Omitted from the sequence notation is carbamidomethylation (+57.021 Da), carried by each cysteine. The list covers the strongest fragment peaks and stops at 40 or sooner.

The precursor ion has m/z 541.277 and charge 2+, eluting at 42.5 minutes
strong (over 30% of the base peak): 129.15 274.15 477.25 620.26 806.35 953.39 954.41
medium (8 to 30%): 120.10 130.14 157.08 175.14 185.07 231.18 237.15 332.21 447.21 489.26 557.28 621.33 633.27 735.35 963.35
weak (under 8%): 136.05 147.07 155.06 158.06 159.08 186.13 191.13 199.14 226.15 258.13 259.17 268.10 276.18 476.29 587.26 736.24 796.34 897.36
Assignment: KFADMTNVR (confidence 99%)
Molecular formula: C46H76N14O14S
Calculated mass: 1080.5386 Da
Intensity explained: 61%
Bond coverage: 7 of 8
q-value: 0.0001
Source protein: 5,10-methylenetetrahydrofolate reductase (metF, P0AEZ1)
Protein positions: 222-230
Species: Escherichia coli
Neutral mass: 1080.539 Da
Order taken from the database: T6-N7
Fragment ions:
ion	m/z
y1	175.14
y2	274.15
y4	489.26
y5	620.26
y6	735.35
y7	806.35
y8	953.39
y8 2+	477.25
b2	276.18
y1-H2O	157.08
b2-H2O	258.13
Imm-F	120.10
y5 M+1	621.33
y6 M+1	736.24
y8 M+1	954.41

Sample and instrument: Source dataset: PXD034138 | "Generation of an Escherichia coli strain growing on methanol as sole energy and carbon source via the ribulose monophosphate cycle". The sample derives from Escherichia coli. Digestion was done with trypsin. These spectra were measured on Orbitrap Fusion Lumos. The fragment scans are low resolution (about ±0.5 m/z).